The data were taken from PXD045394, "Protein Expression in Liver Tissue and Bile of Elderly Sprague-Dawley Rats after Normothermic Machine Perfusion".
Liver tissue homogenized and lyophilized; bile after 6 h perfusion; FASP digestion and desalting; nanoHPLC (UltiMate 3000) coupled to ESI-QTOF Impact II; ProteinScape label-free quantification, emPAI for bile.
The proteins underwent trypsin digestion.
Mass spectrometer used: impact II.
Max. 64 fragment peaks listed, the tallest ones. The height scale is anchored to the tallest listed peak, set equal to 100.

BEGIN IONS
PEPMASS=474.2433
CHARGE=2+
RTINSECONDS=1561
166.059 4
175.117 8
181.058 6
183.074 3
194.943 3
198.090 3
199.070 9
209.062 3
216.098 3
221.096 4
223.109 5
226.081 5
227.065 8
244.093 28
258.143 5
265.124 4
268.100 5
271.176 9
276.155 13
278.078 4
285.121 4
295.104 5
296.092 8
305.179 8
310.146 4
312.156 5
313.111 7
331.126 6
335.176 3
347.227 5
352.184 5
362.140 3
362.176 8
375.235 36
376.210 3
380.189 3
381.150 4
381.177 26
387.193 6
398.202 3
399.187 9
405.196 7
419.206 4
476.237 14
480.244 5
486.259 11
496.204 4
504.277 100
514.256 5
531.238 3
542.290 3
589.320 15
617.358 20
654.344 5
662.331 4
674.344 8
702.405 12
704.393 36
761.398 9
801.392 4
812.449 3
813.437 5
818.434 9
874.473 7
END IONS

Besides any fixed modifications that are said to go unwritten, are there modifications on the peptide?
None to report.

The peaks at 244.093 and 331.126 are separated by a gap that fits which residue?
Between the peaks lies a gap of 87.033, matching serine (S), for which the residue mass is 87.032.

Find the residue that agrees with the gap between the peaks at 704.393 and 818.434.
Peak-to-peak difference 114.041; matches asparagine (N), residue mass 114.043.

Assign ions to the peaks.
m/z 175.117: y1
m/z 216.098: a2
m/z 226.081: b2-H2O
m/z 227.065: b2-NH3
m/z 244.093: b2
m/z 271.176: y2-NH3
m/z 313.111: b3-H2O
m/z 331.126: b3
m/z 375.235: y3
m/z 486.259: y4-H2O
m/z 504.277: y4
m/z 617.358: y5
m/z 704.393: y6
m/z 818.434: y7

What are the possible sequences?
ENSIESLR
How sure: 0.99

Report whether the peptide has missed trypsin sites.
No, none.

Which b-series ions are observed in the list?
b2 and b3.

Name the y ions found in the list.
y1, y3, y4, y5, y6 and y7.

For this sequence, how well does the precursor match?
From the calculated m/z, 474.2433, an error of +0.1 ppm follows.